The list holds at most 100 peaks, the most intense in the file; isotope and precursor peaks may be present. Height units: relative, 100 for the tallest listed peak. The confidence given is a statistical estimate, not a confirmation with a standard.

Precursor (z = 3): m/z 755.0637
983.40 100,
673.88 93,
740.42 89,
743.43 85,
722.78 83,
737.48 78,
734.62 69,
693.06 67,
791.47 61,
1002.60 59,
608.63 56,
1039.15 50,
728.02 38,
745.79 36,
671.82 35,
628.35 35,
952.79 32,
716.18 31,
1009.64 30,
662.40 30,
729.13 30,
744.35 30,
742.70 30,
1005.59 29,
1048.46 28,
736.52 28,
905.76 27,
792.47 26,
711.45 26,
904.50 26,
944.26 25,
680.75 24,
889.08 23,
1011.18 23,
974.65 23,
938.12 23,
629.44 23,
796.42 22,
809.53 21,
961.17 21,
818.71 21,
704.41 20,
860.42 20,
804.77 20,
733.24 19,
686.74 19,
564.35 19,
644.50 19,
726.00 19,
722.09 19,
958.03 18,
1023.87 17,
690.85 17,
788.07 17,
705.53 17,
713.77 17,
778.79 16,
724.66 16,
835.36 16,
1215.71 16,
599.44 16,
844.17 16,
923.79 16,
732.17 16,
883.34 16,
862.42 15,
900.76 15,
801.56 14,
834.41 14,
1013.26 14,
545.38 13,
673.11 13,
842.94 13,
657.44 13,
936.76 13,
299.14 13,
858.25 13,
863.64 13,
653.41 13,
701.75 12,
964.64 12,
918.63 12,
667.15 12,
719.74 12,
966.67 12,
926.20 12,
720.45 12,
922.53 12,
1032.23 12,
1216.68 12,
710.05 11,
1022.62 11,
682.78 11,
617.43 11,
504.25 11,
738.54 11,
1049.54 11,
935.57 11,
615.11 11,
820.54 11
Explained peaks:
| m/z | ion |
|---|---|
| 504.25 | y5 |
| 617.43 | y6 +L |
| 704.41 | y7 +S |
| 791.47 | y8 +S |
| 904.50 | y9 +I |
| 1005.59 | y10 +T |
| 1215.71 | y12 +PL |
| 608.63 | y12^2 |
| 673.88 | y13^2 +M |
| 804.77 | y15^2 +FN |
| 926.20 | y17^2 +KD |
| 983.40 | y19^2 +GG |
| 299.14 | b2 +[+57.0215]-LQ |
| 1048.46 | b9 |
| 728.02 | b13-18^2 |
| 792.47 | y8 M+1 |
| 1049.54 | b9 M+1 |
| 1216.68 | y12 M+1 |
Interpretation: [+57.0215]-LQGGKDFNMPLTISSLKDGGK
Estimated probability: 60%
Could also be: LQGGK[+57.0215]DFNMPLTISSLKDGGK (prob. 5%); anything else (prob. 35%)

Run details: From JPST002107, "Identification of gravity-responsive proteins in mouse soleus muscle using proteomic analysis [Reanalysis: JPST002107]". Sample species: Mus musculus. The sample: strain: C57BL/6J; material: soleus muscle; treatment: hindlimb unloading. Digest: trypsin. Mass spectrometer: LTQ Orbitrap Elite. Fragments were measured at unit resolution, so match them within 0.5 m/z.